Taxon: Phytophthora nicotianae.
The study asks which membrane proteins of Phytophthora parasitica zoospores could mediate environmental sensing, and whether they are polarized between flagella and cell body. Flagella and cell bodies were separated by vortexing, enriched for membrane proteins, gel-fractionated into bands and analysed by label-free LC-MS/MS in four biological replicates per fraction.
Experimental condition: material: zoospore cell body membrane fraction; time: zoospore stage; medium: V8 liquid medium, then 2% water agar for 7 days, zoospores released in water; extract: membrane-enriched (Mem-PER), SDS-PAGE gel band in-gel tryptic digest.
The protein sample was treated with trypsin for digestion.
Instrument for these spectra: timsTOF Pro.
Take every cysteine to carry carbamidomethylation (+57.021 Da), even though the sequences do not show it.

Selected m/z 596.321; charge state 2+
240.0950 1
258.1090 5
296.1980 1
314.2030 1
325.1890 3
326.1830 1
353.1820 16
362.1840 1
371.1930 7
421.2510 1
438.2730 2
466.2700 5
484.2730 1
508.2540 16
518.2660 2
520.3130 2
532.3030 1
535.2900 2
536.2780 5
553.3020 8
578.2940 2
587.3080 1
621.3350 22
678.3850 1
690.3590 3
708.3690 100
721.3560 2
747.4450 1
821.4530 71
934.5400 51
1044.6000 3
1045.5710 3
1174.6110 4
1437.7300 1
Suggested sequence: EQLLSIFADR (0.99)
Modifications: none; Explained intensity: 89%; Bond coverage: 5 of 9; Precursor neutral mass: 1190.627 Da; Order not fixed by the main ion series: E1-Q2, F7-R10
Fragment assignments:
ion	m/z
b2-H2O	240.0950
b2	258.1090
b3-H2O	353.1820
b3	371.1930
b4-H2O	466.2700
b4	484.2730
y4	508.2540
b5-H2O	553.3020
y5	621.3350
y6-H2O	690.3590
y6	708.3690
y7	821.4530
y8	934.5400
y9-NH3	1045.5710